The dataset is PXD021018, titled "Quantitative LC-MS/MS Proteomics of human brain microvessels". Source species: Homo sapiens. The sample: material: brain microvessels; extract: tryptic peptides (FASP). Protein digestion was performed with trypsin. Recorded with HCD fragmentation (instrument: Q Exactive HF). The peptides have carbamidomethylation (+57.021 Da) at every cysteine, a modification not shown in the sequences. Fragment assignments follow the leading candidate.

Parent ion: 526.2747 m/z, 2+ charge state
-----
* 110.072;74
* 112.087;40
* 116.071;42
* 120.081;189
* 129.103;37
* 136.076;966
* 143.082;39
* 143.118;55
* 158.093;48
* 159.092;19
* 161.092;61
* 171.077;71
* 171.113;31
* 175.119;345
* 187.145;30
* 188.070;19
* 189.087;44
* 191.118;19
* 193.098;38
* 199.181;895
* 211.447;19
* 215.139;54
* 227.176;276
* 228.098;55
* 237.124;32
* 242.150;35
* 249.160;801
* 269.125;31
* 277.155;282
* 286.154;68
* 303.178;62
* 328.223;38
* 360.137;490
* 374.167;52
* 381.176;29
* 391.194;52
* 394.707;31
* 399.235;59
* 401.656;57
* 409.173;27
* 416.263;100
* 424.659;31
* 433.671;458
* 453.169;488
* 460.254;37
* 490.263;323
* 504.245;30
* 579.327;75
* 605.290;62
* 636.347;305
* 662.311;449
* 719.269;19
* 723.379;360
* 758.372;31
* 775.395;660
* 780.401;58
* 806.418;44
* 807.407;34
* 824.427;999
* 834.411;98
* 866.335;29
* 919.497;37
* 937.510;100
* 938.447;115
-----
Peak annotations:
175.119 y1 +R
391.194 y3 +SE
490.263 y4 +V
605.290 y5 +D
662.311 y6 +G
775.395 y7 +L
277.155 b2 +LY
158.093 y1-NH3
286.154 y2-H2O
374.167 y3-NH3
237.124 y4-NH3^2
758.372 y7-NH3
249.160 a2
143.118 int LG-CO
171.113 int LG
112.087 imm(R-NH3)
136.076 imm(Y)
Likeliest peptide: LYLGDVSER
Confidence in the match: confident, 99%
Modifications: none
Error: +0.3 ppm
Matched intensity: 41%
Cleavages seen: 6 of 8
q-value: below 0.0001
Species: Homo sapiens
Neutral mass: 1050.535 Da
Termini: one end was not made by the enzyme
Order taken from the database: L1-Y2, S7-E8